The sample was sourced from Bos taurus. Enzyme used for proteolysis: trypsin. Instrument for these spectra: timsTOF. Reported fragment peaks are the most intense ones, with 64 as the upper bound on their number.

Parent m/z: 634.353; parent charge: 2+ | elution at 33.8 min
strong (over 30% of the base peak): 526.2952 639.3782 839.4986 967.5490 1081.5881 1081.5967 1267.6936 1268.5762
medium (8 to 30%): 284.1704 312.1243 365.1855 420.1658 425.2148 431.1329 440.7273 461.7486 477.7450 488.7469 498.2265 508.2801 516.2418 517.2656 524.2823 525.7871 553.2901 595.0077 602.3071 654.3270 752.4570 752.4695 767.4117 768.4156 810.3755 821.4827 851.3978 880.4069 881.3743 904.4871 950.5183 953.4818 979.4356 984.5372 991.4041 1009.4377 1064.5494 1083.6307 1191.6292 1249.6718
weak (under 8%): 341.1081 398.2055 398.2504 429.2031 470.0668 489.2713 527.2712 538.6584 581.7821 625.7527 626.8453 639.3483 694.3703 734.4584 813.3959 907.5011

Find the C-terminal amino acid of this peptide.
K, lysine.

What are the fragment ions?
y2	284.1704
y4	526.2952
y5	639.3782
y6	752.4695
y7	839.4986
y8	967.5490
y9	1081.5967
b4	429.2031
b5	516.2418
b9	984.5372
y4-H2O	508.2801
y6-H2O	734.4584
y7-H2O	821.4827
y8-NH3	950.5183
b5-H2O	498.2265
p	1267.6936

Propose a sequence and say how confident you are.
SVNQSLLELHK - confident, 99%

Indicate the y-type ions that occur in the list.
y2, y4, y5, y6, y7, y8 and y9.

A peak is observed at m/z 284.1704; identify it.
m/z 284.1704 represents y2, namely the last 2 residues (HK), charge 1+.